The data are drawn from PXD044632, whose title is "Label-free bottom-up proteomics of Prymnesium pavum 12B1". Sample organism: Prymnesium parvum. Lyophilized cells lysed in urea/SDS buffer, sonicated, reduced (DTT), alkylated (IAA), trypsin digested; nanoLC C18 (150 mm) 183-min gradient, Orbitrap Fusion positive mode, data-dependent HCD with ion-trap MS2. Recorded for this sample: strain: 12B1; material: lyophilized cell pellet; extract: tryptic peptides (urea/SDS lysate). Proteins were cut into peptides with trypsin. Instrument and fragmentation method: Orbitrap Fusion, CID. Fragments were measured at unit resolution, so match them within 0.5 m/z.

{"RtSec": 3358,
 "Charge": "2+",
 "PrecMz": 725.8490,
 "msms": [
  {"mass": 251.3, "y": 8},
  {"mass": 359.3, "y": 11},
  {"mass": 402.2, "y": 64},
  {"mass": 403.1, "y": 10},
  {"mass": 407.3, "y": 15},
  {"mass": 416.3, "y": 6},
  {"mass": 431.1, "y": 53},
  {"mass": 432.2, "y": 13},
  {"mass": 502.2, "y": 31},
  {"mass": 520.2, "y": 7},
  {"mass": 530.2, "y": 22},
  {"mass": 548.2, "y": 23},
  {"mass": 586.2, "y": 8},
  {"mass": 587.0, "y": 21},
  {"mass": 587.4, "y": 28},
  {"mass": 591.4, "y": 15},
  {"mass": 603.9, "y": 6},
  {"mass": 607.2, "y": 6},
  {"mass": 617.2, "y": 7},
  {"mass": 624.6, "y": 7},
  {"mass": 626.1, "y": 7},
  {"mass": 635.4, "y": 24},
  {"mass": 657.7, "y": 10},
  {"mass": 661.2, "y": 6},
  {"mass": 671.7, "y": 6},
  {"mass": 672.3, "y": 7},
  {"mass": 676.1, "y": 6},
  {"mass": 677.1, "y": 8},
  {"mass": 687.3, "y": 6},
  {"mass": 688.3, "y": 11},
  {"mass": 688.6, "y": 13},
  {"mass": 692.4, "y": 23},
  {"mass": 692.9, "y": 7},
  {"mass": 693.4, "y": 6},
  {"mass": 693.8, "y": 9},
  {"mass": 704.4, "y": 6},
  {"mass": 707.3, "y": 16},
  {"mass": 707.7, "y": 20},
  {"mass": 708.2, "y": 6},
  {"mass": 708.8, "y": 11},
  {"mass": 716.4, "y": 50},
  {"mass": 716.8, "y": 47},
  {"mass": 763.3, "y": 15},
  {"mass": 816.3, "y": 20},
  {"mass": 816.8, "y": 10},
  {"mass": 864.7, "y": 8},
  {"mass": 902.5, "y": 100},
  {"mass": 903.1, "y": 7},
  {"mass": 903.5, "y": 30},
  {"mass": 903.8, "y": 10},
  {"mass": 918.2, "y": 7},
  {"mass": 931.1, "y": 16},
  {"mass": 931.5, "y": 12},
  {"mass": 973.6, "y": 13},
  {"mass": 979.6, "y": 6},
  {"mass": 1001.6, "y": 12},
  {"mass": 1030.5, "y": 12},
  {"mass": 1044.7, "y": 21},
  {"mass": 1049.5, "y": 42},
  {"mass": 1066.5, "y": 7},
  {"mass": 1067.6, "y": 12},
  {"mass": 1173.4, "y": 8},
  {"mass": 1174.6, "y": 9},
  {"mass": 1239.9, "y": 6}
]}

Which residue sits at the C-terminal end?
Lysine, K.

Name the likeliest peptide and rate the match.
FMQIDGATGQPASK
Estimated confidence: 0.99

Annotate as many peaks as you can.
251.3 is a2, 402.2 is y4, 403.1 is y4 13C, 407.3 is b3, 502.2 is b4-H2O, 520.2 is b4, 530.2 is y5, 587.0 is y12^2+, 587.4 is y6, 607.2 is a5, 617.2 is b5-H2O, 635.4 is b5, 688.6 is y7, 692.4 is b6, 716.4 is precursor-H2O^2+, 763.3 is b7, 816.3 is y9, 864.7 is b8, 931.5 is y10, 1044.7 is y11, 1049.5 is b10